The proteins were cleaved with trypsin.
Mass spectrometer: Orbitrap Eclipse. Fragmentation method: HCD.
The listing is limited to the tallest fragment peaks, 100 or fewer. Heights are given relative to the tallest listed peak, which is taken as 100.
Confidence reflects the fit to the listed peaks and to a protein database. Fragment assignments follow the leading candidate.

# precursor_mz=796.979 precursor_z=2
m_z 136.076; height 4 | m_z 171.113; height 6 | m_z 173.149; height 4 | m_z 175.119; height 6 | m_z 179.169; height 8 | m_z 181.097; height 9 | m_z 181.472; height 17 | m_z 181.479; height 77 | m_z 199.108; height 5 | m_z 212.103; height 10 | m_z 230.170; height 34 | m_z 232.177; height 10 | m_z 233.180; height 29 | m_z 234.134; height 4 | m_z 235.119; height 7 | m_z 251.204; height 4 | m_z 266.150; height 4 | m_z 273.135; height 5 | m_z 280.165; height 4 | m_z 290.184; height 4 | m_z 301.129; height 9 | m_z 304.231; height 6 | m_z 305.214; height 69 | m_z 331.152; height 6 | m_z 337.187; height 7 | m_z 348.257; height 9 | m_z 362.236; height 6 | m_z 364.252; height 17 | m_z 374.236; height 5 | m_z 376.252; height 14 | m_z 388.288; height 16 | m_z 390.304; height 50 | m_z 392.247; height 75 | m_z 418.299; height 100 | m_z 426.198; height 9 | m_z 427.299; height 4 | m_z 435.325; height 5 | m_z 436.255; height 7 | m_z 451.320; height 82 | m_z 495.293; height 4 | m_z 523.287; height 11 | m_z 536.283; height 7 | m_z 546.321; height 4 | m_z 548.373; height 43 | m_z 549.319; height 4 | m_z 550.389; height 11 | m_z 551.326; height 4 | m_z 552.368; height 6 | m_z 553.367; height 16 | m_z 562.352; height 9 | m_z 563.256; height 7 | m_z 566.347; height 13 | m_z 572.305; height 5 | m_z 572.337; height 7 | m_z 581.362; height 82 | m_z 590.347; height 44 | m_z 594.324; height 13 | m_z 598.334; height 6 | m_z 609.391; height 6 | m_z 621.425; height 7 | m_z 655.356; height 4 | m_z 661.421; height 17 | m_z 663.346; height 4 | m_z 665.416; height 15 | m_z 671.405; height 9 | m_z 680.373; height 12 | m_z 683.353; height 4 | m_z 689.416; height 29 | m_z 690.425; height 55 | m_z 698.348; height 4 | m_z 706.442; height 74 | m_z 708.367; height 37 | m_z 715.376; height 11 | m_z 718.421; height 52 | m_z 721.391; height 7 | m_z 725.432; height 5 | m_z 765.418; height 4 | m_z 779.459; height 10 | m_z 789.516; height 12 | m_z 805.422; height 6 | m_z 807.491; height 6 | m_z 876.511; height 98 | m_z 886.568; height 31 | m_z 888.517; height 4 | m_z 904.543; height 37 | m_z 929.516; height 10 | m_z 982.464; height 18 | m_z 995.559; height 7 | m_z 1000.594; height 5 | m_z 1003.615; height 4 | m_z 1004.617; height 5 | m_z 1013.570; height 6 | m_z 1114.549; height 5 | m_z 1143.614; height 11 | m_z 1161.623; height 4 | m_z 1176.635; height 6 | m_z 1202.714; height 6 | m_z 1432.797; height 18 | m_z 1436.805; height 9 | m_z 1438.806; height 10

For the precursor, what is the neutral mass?
Mass (neutral) 1591.943 Da, computed as (m/z − 1.00728) × 2.

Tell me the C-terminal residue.
That is lysine (K).

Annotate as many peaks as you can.
451.320: y1
552.368: y2
609.391: y3
706.442: y4
807.491: y5
904.543: y6
1003.615: y7
392.247: b1
590.347: b3
689.416: b4
572.337: b3-H2O
671.405: b4-H2O
364.252: a1
562.352: a3
661.421: a4
305.214: tag ion
1004.617: y7 iso1

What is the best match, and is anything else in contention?
[+304.2071]-SPTVPTPGTK[+304.2071]
Certainty: very strong

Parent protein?
Calmodulin-regulated spectrin-associated protein 1 (Camsap1, A2AHC3, Mus musculus), residues 1041 to 1050.

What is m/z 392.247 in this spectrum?
Ion b1 is the peak at m/z 392.247: the first residue (S), charge 1+.